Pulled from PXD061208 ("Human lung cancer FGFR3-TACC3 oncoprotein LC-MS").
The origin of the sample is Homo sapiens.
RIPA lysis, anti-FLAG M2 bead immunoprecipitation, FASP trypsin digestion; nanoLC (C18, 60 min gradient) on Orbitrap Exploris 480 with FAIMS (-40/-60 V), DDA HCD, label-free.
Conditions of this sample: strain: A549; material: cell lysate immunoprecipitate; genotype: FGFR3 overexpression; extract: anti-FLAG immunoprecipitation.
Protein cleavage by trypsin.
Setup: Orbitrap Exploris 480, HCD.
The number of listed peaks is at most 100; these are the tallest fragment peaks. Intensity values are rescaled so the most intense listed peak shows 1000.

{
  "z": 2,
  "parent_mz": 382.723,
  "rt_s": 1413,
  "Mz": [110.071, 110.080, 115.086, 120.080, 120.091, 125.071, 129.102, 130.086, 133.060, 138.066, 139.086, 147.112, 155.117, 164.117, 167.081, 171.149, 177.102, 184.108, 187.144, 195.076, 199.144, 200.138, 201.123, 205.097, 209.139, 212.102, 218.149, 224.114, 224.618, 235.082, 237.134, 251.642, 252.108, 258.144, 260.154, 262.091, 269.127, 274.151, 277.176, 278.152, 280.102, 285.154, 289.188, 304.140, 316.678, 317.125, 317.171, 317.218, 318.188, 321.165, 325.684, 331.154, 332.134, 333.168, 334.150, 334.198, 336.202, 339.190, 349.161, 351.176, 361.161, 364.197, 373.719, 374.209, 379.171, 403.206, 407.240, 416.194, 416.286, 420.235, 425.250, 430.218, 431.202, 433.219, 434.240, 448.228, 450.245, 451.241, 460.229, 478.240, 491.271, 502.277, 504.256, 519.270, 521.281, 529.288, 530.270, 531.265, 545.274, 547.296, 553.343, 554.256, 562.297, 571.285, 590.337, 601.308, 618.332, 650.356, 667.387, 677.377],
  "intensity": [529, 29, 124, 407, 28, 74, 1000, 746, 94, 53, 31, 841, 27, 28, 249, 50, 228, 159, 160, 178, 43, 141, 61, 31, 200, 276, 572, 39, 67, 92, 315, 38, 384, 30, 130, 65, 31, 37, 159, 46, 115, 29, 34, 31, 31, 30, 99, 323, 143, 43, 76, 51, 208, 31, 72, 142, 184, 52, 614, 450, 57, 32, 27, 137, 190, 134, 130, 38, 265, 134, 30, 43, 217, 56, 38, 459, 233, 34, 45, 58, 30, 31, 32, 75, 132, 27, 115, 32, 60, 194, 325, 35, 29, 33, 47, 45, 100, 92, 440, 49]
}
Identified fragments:
110.071  imm H
129.102  y1-18
130.086  y1-17
147.112  y1
171.149  internal VV-28
184.108  a2
195.076  b2-17
199.144  internal VV
200.138  y2-18
201.123  y2-17
209.139  internal HV-28
212.102  b2
218.149  y2
224.114  internal NH-28
224.618  b4^2+
237.134  internal HV
252.108  internal NH
274.151  b5^2+
277.176  y5^2+
317.218  y3
321.165  a3
325.684  y6-17^2+
331.154  b3-18
332.134  b3-17
334.198  y6^2+
336.202  internal HVV
349.161  b3
351.176  internal NHV
373.719  parent-18^2+
374.209  parent-17^2+
407.240  internal HVVA
416.286  y4
420.235  a4
430.218  b4-18
431.202  b4-17
448.228  b4
450.245  internal NHVV
529.288  b5-18
530.270  b5-17
547.296  b5
553.343  y5
590.337  a6
601.308  b6-17
618.332  b6
650.356  y6-17
667.387  y6
Call: PNHVVAK (prob. 99%)
Calculated mass: 763.4341 Da; Explained intensity: 74%; Bond coverage: 6 of 6; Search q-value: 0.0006; Organism: Homo sapiens; Specificity: one end was not made by the enzyme